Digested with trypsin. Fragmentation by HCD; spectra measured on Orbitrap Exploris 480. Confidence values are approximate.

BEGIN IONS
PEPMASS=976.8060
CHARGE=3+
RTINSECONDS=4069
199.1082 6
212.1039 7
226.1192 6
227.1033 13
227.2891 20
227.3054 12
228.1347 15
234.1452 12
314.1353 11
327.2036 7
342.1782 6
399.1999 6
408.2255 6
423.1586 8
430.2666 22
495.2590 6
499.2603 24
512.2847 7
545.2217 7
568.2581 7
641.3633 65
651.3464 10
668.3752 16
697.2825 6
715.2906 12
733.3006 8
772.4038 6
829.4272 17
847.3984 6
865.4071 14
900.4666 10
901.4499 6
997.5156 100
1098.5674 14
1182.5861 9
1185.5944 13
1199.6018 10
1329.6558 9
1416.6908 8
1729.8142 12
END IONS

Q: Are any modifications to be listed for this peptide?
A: The answer is no.

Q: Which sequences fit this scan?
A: INVNAGVSTNSAAPESSGSSTPAGMPNPVSK
Match probability: 0.99

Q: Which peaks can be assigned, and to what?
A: 199.1082 is int. TP; 212.1039 is int. PN; 226.1192 is int. PAG; 227.1033 is int. PE; 228.1347 is b2; 234.1452 is y2; 314.1353 is int. PES; 327.2036 is b3; 342.1782 is int. VNAG; 399.1999 is int. NVNA; 408.2255 is int. PNPV; 430.2666 is y4; 495.2590 is b5-NH3; 499.2603 is y10 2+; 512.2847 is b5; 545.2217 is int. PESSGS; 568.2581 is int. PAGMPN; 641.3633 is y6; 651.3464 is b7-NH3; 668.3752 is b7; 772.4038 is y7; 829.4272 is y8; 865.4071 is y18 2+; 900.4666 is y9; 997.5156 is y10; 1098.5674 is y11; 1182.5861 is b13-NH3; 1185.5944 is y12; 1199.6018 is b13; 1329.6558 is y14; 1416.6908 is y15; 1729.8142 is y18